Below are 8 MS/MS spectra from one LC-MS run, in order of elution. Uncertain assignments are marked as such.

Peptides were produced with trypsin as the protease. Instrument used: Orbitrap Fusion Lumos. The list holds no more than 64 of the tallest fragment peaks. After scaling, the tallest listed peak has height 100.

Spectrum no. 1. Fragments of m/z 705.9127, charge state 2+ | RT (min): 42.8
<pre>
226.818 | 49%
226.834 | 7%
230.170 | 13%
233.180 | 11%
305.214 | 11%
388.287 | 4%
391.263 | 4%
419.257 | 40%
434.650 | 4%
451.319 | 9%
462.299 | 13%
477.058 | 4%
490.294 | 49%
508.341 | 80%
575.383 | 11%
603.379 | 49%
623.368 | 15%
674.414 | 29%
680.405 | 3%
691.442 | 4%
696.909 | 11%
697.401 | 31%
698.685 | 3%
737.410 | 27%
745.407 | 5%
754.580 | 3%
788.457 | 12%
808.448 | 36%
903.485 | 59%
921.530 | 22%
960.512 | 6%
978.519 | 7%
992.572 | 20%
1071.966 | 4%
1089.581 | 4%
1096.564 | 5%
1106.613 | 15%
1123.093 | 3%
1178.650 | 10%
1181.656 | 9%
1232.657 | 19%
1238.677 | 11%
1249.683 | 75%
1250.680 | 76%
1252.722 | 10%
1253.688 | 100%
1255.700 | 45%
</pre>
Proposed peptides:
1. (tmtpro)-NALANN(deam)GK(tmtpro) (99%)
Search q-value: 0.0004
Order not shown by the fragments: none
Peaks accounted for:
<pre>
226.818 | 49% (unknown)
226.834 | 7% (unknown)
230.170 | 13% (unknown)
233.180 | 11% (unknown)
305.214 | 11% (intact tag)
388.287 | 4% (unknown)
391.263 | 4% (a1)
419.257 | 40% (b1)
434.650 | 4% (unknown)
451.319 | 9% (y1)
462.299 | 13% (a2)
477.058 | 4% (unknown)
490.294 | 49% (b2)
508.341 | 80% (y2)
575.383 | 11% (a3)
603.379 | 49% (b3)
623.368 | 15% (y3)
674.414 | 29% (b4)
680.405 | 3% (unknown)
691.442 | 4% (unknown)
696.909 | 11% (precursor-H2O^2+)
697.401 | 31% (precursor-NH3^2+)
698.685 | 3% (unknown)
737.410 | 27% (y4)
745.407 | 5% (unknown)
754.580 | 3% (unknown)
788.457 | 12% (b5)
808.448 | 36% (y5)
903.485 | 59% (b6)
921.530 | 22% (y6)
960.512 | 6% (b7)
978.519 | 7% (unknown)
992.572 | 20% (y7)
1071.966 | 4% (unknown)
1089.581 | 4% (unknown)
1096.564 | 5% (unknown)
1106.613 | 15% (unknown)
1123.093 | 3% (unknown)
1178.650 | 10% (unknown)
1181.656 | 9% (unknown)
1232.657 | 19% (unknown)
1238.677 | 11% (unknown)
1249.683 | 75% (unknown)
1250.680 | 76% (unknown)
1252.722 | 10% (unknown)
1253.688 | 100% (unknown)
1255.700 | 45% (unknown)
</pre>

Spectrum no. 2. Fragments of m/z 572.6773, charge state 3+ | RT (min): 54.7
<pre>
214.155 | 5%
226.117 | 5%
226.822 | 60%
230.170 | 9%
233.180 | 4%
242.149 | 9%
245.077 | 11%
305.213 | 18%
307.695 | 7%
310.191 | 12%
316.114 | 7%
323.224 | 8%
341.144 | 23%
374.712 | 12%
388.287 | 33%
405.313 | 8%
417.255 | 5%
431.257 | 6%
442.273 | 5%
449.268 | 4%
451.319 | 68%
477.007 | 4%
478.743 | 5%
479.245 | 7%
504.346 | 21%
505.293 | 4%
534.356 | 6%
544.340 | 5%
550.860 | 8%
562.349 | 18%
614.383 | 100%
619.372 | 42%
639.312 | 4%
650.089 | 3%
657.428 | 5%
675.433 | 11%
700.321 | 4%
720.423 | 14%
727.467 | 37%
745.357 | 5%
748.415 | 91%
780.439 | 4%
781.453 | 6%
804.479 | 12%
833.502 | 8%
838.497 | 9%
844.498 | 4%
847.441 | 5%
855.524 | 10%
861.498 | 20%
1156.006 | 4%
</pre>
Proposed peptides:
1. K(tmtpro)ADEIQIYK(tmtpro) (95%)
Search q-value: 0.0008
Order not shown by the fragments: K1-A2
Peaks accounted for:
<pre>
214.155 | 5% (internal IQ-CO)
226.117 | 5% (unknown)
226.822 | 60% (unknown)
230.170 | 9% (unknown)
233.180 | 4% (unknown)
242.149 | 9% (internal IQ)
245.077 | 11% (internal DE)
305.213 | 18% (intact tag)
307.695 | 7% (y2^2+)
310.191 | 12% (b3^2+)
316.114 | 7% (internal ADE)
323.224 | 8% (unknown)
341.144 | 23% (unknown)
374.712 | 12% (b4^2+)
388.287 | 33% (unknown)
405.313 | 8% (a1)
417.255 | 5% (unknown)
431.257 | 6% (b5^2+)
442.273 | 5% (unknown)
449.268 | 4% (unknown)
451.319 | 68% (y1)
477.007 | 4% (unknown)
478.743 | 5% (unknown)
479.245 | 7% (unknown)
504.346 | 21% (b2)
505.293 | 4% (unknown)
534.356 | 6% (unknown)
544.340 | 5% (unknown)
550.860 | 8% (unknown)
562.349 | 18% (unknown)
614.383 | 100% (y2)
619.372 | 42% (b3)
639.312 | 4% (unknown)
650.089 | 3% (unknown)
657.428 | 5% (unknown)
675.433 | 11% (unknown)
700.321 | 4% (unknown)
720.423 | 14% (a4)
727.467 | 37% (y3)
745.357 | 5% (unknown)
748.415 | 91% (b4)
780.439 | 4% (unknown)
781.453 | 6% (unknown)
804.479 | 12% (unknown)
833.502 | 8% (a5)
838.497 | 9% (y4-NH3)
844.498 | 4% (unknown)
847.441 | 5% (unknown)
855.524 | 10% (y4)
861.498 | 20% (b5)
1156.006 | 4% (unknown)
</pre>

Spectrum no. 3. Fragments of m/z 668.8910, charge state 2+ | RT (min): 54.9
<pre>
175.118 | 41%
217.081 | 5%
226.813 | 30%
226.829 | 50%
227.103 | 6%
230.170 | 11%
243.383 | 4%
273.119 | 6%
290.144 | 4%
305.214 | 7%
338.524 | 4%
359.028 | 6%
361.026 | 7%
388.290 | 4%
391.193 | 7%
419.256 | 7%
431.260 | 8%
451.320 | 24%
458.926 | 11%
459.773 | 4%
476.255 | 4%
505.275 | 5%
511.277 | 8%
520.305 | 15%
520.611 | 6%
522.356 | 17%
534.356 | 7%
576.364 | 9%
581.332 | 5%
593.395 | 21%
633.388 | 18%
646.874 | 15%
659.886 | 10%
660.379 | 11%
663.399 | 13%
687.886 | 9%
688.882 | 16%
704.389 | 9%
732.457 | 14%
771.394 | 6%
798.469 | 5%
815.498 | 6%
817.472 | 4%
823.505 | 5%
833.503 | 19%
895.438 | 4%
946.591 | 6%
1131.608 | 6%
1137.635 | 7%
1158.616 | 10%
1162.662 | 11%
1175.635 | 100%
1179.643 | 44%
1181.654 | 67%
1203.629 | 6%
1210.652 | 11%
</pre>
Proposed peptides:
1. (tmtpro)-NTIVTITDR (99%)
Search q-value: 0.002
Order not shown by the fragments: none
Peaks accounted for:
<pre>
175.118 | 41% (y1)
217.081 | 5% (unknown)
226.813 | 30% (unknown)
226.829 | 50% (unknown)
227.103 | 6% (unknown)
230.170 | 11% (unknown)
243.383 | 4% (unknown)
273.119 | 6% (y2-NH3)
290.144 | 4% (y2)
305.214 | 7% (intact tag)
338.524 | 4% (unknown)
359.028 | 6% (unknown)
361.026 | 7% (unknown)
388.290 | 4% (unknown)
391.193 | 7% (y3)
419.256 | 7% (b1)
431.260 | 8% (unknown)
451.320 | 24% (unknown)
458.926 | 11% (unknown)
459.773 | 4% (unknown)
476.255 | 4% (unknown)
505.275 | 5% (unknown)
511.277 | 8% (unknown)
520.305 | 15% (b2)
520.611 | 6% (unknown)
522.356 | 17% (unknown)
534.356 | 7% (unknown)
576.364 | 9% (unknown)
581.332 | 5% (unknown)
593.395 | 21% (unknown)
633.388 | 18% (b3)
646.874 | 15% (unknown)
659.886 | 10% (precursor-H2O^2+)
660.379 | 11% (precursor-NH3^2+)
663.399 | 13% (unknown)
687.886 | 9% (unknown)
688.882 | 16% (unknown)
704.389 | 9% (y6)
732.457 | 14% (b4)
771.394 | 6% (unknown)
798.469 | 5% (unknown)
815.498 | 6% (b5-H2O)
817.472 | 4% (y7)
823.505 | 5% (unknown)
833.503 | 19% (b5)
895.438 | 4% (unknown)
946.591 | 6% (b6)
1131.608 | 6% (unknown)
1137.635 | 7% (unknown)
1158.616 | 10% (unknown)
1162.662 | 11% (b8)
1175.635 | 100% (unknown)
1179.643 | 44% (unknown)
1181.654 | 67% (unknown)
1203.629 | 6% (unknown)
1210.652 | 11% (unknown)
</pre>

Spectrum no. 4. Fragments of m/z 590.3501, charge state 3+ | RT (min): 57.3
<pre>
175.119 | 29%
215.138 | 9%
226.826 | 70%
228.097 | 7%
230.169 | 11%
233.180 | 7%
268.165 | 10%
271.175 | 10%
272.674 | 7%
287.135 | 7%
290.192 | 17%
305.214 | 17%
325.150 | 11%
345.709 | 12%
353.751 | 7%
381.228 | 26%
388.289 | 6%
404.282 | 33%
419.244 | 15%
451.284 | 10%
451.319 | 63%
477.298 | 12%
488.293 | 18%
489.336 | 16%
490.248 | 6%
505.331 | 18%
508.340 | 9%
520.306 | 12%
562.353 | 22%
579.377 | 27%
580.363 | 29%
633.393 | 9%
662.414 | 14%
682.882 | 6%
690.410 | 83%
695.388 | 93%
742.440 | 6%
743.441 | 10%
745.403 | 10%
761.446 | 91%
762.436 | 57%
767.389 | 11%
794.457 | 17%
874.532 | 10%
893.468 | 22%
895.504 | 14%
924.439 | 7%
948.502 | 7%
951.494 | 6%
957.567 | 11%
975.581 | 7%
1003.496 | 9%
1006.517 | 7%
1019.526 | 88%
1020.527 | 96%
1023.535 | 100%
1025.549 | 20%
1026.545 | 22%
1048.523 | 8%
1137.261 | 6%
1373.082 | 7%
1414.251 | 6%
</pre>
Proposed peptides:
1. (tmtpro)-VTGQALTVN(deam)EK(tmtpro) (99%)
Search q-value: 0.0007
Order not shown by the fragments: none
Peaks accounted for:
<pre>
175.119 | 29% (unknown)
215.138 | 9% (unknown)
226.826 | 70% (unknown)
228.097 | 7% (unknown)
230.169 | 11% (unknown)
233.180 | 7% (unknown)
268.165 | 10% (unknown)
271.175 | 10% (unknown)
272.674 | 7% (unknown)
287.135 | 7% (internal TGQ)
290.192 | 17% (unknown)
305.214 | 17% (intact tag)
325.150 | 11% (unknown)
345.709 | 12% (unknown)
353.751 | 7% (unknown)
381.228 | 26% (unknown)
388.289 | 6% (unknown)
404.282 | 33% (b1)
419.244 | 15% (unknown)
451.284 | 10% (unknown)
451.319 | 63% (y1)
477.298 | 12% (unknown)
488.293 | 18% (unknown)
489.336 | 16% (unknown)
490.248 | 6% (unknown)
505.331 | 18% (b2)
508.340 | 9% (unknown)
520.306 | 12% (unknown)
562.353 | 22% (b3)
579.377 | 27% (unknown)
580.363 | 29% (y2)
633.393 | 9% (unknown)
662.414 | 14% (a4)
682.882 | 6% (unknown)
690.410 | 83% (b4)
695.388 | 93% (y3)
742.440 | 6% (unknown)
743.441 | 10% (b5-H2O)
745.403 | 10% (unknown)
761.446 | 91% (b5)
762.436 | 57% (unknown)
767.389 | 11% (unknown)
794.457 | 17% (y4)
874.532 | 10% (b6)
893.468 | 22% (unknown)
895.504 | 14% (y5)
924.439 | 7% (unknown)
948.502 | 7% (unknown)
951.494 | 6% (unknown)
957.567 | 11% (b7-H2O)
975.581 | 7% (b7)
1003.496 | 9% (unknown)
1006.517 | 7% (unknown)
1019.526 | 88% (unknown)
1020.527 | 96% (unknown)
1023.535 | 100% (unknown)
1025.549 | 20% (unknown)
1026.545 | 22% (unknown)
1048.523 | 8% (unknown)
1137.261 | 6% (unknown)
1373.082 | 7% (unknown)
1414.251 | 6% (unknown)
</pre>

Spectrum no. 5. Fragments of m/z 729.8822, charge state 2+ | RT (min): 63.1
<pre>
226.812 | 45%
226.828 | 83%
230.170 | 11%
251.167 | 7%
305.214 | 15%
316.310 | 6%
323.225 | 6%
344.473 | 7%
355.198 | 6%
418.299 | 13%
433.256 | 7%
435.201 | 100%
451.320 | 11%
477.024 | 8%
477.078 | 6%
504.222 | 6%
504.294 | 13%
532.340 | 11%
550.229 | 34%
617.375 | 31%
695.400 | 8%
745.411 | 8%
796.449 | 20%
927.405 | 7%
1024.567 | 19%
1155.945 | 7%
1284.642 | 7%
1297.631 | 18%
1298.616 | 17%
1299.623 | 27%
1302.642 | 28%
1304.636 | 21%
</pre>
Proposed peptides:
1. (tmtpro)-LNYTIN(deam)MER (99%)
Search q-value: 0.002
Protein: Uncharacterized protein (Bd0674, Q6MQ13)
Species: Bdellovibrio bacteriovorus
Order not shown by the fragments: M7-E8
Peaks accounted for:
<pre>
226.812 | 45% (unknown)
226.828 | 83% (unknown)
230.170 | 11% (unknown)
251.167 | 7% (unknown)
305.214 | 15% (intact tag)
316.310 | 6% (unknown)
323.225 | 6% (unknown)
344.473 | 7% (unknown)
355.198 | 6% (unknown)
418.299 | 13% (b1)
433.256 | 7% (unknown)
435.201 | 100% (y3)
451.320 | 11% (unknown)
477.024 | 8% (unknown)
477.078 | 6% (unknown)
504.222 | 6% (unknown)
504.294 | 13% (unknown)
532.340 | 11% (b2)
550.229 | 34% (y4)
617.375 | 31% (unknown)
695.400 | 8% (b3)
745.411 | 8% (unknown)
796.449 | 20% (b4)
927.405 | 7% (unknown)
1024.567 | 19% (b6)
1155.945 | 7% (unknown)
1284.642 | 7% (b8)
1297.631 | 18% (unknown)
1298.616 | 17% (unknown)
1299.623 | 27% (unknown)
1302.642 | 28% (unknown)
1304.636 | 21% (unknown)
</pre>

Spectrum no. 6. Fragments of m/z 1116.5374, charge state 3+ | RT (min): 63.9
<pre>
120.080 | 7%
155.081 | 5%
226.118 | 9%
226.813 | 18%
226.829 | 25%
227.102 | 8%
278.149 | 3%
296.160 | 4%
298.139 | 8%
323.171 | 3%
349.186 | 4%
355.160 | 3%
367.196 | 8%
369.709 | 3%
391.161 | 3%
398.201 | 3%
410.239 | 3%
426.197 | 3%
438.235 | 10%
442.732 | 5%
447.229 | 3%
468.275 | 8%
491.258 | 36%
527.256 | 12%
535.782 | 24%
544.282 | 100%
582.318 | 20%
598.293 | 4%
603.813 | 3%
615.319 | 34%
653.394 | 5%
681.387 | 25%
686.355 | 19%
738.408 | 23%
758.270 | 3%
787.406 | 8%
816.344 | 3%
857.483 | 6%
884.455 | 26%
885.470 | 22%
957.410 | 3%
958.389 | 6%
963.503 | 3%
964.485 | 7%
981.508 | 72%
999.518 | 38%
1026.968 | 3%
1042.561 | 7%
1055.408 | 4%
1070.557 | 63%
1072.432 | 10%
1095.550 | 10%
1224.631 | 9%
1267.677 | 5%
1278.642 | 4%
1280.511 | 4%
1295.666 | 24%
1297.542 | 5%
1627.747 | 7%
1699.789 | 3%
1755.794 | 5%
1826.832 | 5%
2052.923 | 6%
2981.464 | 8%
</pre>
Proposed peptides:
1. (tmtpro)-YNVGFNAPGAPEAGATN(-nh3)GYNNPPTAAPGNTR (35%)
2. (tmtpro)-YNVGFNAPGAPEAGATNGYN(-nh3)NPPTAAPGNTR (35%)
Same sequence; the site is what is uncertain.
Peaks accounted for (best match):
<pre>
120.080 | 7% (F immonium)
155.081 | 5% (internal PG)
226.118 | 9% (internal APG)
226.813 | 18% (unknown)
226.829 | 25% (unknown)
227.102 | 8% (internal PE)
278.149 | 3% (internal PPT-H2O)
296.160 | 4% (internal PPT)
298.139 | 8% (internal APE)
323.171 | 3% (internal PGAP)
349.186 | 4% (unknown)
355.160 | 3% (internal GAPE)
367.196 | 8% (internal PPTA)
369.709 | 3% (unknown)
391.161 | 3% (unknown)
398.201 | 3% (unknown)
410.239 | 3% (unknown)
426.197 | 3% (internal PEAGA)
438.235 | 10% (internal PPTAA)
442.732 | 5% (y9^2+)
447.229 | 3% (y4)
468.275 | 8% (b1)
491.258 | 36% (y10^2+)
527.256 | 12% (y5-NH3)
535.782 | 24% (unknown)
544.282 | 100% (y5)
582.318 | 20% (b2)
598.293 | 4% (y6-NH3)
603.813 | 3% (unknown)
615.319 | 34% (y6)
653.394 | 5% (a3)
681.387 | 25% (b3)
686.355 | 19% (y7)
738.408 | 23% (b4)
758.270 | 3% (unknown)
787.406 | 8% (y8)
816.344 | 3% (unknown)
857.483 | 6% (a5)
884.455 | 26% (y9)
885.470 | 22% (b5)
957.410 | 3% (unknown)
958.389 | 6% (unknown)
963.503 | 3% (y10-H2O)
964.485 | 7% (y10-NH3)
981.508 | 72% (y10)
999.518 | 38% (b6)
1026.968 | 3% (y21^2+)
1042.561 | 7% (a7)
1055.408 | 4% (unknown)
1070.557 | 63% (b7)
1072.432 | 10% (unknown)
1095.550 | 10% (y11)
1224.631 | 9% (b9)
1267.677 | 5% (a10)
1278.642 | 4% (b10-NH3)
1280.511 | 4% (unknown)
1295.666 | 24% (b10)
1297.542 | 5% (unknown)
1627.747 | 7% (y16)
1699.789 | 3% (unknown)
1755.794 | 5% (y18)
1826.832 | 5% (y19)
2052.923 | 6% (y21)
2981.464 | 8% (unknown)
</pre>

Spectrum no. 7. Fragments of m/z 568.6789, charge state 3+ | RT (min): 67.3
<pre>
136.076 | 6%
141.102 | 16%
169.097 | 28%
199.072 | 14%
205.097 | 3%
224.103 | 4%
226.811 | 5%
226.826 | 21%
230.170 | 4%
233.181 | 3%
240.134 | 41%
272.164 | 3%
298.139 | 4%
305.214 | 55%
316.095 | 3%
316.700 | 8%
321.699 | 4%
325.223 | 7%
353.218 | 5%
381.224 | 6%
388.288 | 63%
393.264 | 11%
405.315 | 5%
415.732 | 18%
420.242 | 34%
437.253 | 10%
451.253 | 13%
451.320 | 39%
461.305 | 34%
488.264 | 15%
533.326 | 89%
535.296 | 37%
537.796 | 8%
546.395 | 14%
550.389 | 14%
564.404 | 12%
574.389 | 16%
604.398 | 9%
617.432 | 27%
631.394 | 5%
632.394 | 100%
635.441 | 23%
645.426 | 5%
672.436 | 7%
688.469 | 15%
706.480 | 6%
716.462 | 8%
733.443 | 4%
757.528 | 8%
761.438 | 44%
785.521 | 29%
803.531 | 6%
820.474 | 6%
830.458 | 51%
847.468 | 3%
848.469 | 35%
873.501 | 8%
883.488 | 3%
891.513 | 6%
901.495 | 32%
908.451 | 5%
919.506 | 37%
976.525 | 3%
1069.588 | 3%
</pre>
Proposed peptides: no reliable match

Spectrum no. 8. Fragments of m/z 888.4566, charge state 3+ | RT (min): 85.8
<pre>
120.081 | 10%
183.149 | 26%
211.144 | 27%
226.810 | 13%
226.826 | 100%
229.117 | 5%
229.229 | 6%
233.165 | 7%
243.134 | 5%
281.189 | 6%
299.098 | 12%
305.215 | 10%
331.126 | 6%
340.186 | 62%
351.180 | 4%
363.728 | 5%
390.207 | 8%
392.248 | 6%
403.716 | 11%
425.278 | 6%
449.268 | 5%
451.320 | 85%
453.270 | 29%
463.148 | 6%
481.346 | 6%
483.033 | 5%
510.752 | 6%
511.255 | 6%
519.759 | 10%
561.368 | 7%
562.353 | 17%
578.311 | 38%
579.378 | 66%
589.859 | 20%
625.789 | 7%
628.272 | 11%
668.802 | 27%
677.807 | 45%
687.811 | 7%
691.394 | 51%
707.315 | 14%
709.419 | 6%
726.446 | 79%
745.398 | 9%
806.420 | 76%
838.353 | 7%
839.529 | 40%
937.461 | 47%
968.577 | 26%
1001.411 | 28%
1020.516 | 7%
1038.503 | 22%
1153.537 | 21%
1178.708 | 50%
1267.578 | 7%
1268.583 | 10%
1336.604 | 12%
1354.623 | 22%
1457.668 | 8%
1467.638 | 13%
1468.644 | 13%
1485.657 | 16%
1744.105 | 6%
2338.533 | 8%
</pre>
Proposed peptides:
1. (tmtpro)-SGEIDMTN(deam)NSMPIELFQK(tmtpro) (95%)
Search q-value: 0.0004
Order not shown by the fragments: P12-I13
Peaks accounted for:
<pre>
120.081 | 10% (F immonium)
183.149 | 26% (internal PI-CO)
211.144 | 27% (internal PI)
226.810 | 13% (unknown)
226.826 | 100% (unknown)
229.117 | 5% (internal ID)
229.229 | 6% (unknown)
233.165 | 7% (unknown)
243.134 | 5% (internal EI)
281.189 | 6% (unknown)
299.098 | 12% (unknown)
305.215 | 10% (intact tag)
331.126 | 6% (internal TN(deam)N)
340.186 | 62% (internal PIE)
351.180 | 4% (unknown)
363.728 | 5% (y3^2+)
390.207 | 8% (unknown)
392.248 | 6% (b1)
403.716 | 11% (unknown)
425.278 | 6% (unknown)
449.268 | 5% (b2)
451.320 | 85% (y1)
453.270 | 29% (internal PIEL)
463.148 | 6% (internal DMTN(deam))
481.346 | 6% (unknown)
483.033 | 5% (unknown)
510.752 | 6% (unknown)
511.255 | 6% (unknown)
519.759 | 10% (unknown)
561.368 | 7% (y2-H2O)
562.353 | 17% (y2-NH3)
578.311 | 38% (b3)
579.378 | 66% (y2)
589.859 | 20% (y7^2+)
625.789 | 7% (unknown)
628.272 | 11% (unknown)
668.802 | 27% (unknown)
677.807 | 45% (unknown)
687.811 | 7% (unknown)
691.394 | 51% (b4)
707.315 | 14% (unknown)
709.419 | 6% (y3-NH3)
726.446 | 79% (y3)
745.398 | 9% (unknown)
806.420 | 76% (b5)
838.353 | 7% (unknown)
839.529 | 40% (y4)
937.461 | 47% (b6)
968.577 | 26% (y5)
1001.411 | 28% (unknown)
1020.516 | 7% (unknown)
1038.503 | 22% (b7)
1153.537 | 21% (b8)
1178.708 | 50% (y7)
1267.578 | 7% (b9)
1268.583 | 10% (b9 M+1)
1336.604 | 12% (b10-H2O)
1354.623 | 22% (b10)
1457.668 | 8% (unknown)
1467.638 | 13% (b11-H2O)
1468.644 | 13% (b11-H2O M+1)
1485.657 | 16% (b11)
1744.105 | 6% (unknown)
2338.533 | 8% (unknown)
</pre>